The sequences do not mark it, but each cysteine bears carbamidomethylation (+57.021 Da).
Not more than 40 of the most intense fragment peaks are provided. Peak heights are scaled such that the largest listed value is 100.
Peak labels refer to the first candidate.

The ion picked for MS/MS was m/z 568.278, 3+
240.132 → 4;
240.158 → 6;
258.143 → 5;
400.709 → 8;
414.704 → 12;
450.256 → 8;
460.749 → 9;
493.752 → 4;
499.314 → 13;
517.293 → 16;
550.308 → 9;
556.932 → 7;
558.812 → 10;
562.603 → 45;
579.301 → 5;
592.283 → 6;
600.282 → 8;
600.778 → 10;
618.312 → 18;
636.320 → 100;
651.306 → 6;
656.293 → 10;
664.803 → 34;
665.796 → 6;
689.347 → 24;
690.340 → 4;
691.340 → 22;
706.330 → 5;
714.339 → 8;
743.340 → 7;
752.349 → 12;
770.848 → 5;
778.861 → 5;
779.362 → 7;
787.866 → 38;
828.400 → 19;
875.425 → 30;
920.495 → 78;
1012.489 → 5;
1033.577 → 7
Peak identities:
ion	m/z
y5	618.312
y6	689.347
y7	875.425
y8	1012.489
y12++	752.349
y13++	787.866
b6	691.340
b7	828.400
b7++	414.704
b10++	600.282
b11++	664.803
b12++	714.339
b13++	778.861
y2-H2O	258.143
y12-H2O++	743.340
y13-NH3++	779.362
b11-NH3++	656.293
precursor-NH3+++	562.603
Candidate sequences:
- KAEQSFHWANEVEK - confident, 99%
Molecular formula: C76H111N21O24
Calculated monoisotopic mass: 1701.8111 Da
Matched intensity: 49%
Bond coverage: 10 of 13
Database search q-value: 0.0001
Source protein: Rubrerythrin (NEF87_000310, A0ABY6HKI0)
Protein positions: 98-111
Taxon: Candidatus Lokiarchaeum
Precursor neutral mass: 1701.812 Da

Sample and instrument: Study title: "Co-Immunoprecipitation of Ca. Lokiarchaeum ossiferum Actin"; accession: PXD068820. The sample originates from Candidatus Lokiarchaeum ossiferum. Sample conditions: material: formaldehyde-crosslinked cell lysate; treatment: anti-Lokiactin antibody pull-down; extract: immunoprecipitation, on-bead digest. Protease used: trypsin. Data acquired on timsTOF HT.